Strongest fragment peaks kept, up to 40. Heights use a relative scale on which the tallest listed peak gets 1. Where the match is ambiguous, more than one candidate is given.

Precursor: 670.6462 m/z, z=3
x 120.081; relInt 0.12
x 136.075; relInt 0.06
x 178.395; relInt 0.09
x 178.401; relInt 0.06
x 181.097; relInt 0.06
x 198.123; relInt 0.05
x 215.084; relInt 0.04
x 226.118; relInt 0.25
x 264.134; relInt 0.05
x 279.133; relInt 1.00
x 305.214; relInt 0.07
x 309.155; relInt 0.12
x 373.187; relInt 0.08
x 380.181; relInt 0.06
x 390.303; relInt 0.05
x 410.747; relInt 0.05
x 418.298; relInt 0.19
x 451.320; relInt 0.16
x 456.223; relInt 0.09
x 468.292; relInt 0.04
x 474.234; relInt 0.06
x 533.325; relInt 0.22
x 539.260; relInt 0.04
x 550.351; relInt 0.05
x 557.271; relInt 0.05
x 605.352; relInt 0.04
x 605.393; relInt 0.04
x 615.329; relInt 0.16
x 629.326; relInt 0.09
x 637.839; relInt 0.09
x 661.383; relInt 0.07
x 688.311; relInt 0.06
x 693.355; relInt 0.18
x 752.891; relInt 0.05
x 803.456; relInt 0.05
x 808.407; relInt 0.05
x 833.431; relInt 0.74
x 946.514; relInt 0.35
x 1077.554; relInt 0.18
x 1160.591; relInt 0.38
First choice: [TMTpro]-IDQGDLMT[Phospho]PQFTPY
Estimated confidence: near certain
Modifications: a TMTpro tag on the N-terminus and phosphorylation on T8
Chemical formula: C81[13C]7H134N17[15N]2O30PS
Calculated monoisotopic mass: 2008.9178 Da
Error: -0.5 ppm
Backbone bonds with an ion: 8 of 13
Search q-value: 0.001
Source protein: MAP kinase-activated protein kinase 5 (MAPKAPK5, Q8IW41)
Observed mass: 2008.917 Da
Termini: one end was not made by the enzyme
Identified fragments: 279.133 [y_2], 380.181 [y_3], 418.298 [b_1], 533.325 [b_2], 661.383 [b_3], 833.431 [b_5], 946.514 [b_6], 1077.554 [b_7], 1160.591 [b_8-H3PO4], 390.303 [a_1], 198.123 [int. PQ-CO], 226.118 [int. PQ], 373.187 [int. PQF], 474.234 [int. PQFT], 120.081 [imm F], 136.075 [imm Y], 305.214 [cleaved tag]

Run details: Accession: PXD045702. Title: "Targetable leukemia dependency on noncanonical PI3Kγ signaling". The sample under study is from Homo sapiens. Digestion of the proteins employed trypsin. How were the spectra acquired? On Orbitrap Fusion Lumos, using HCD.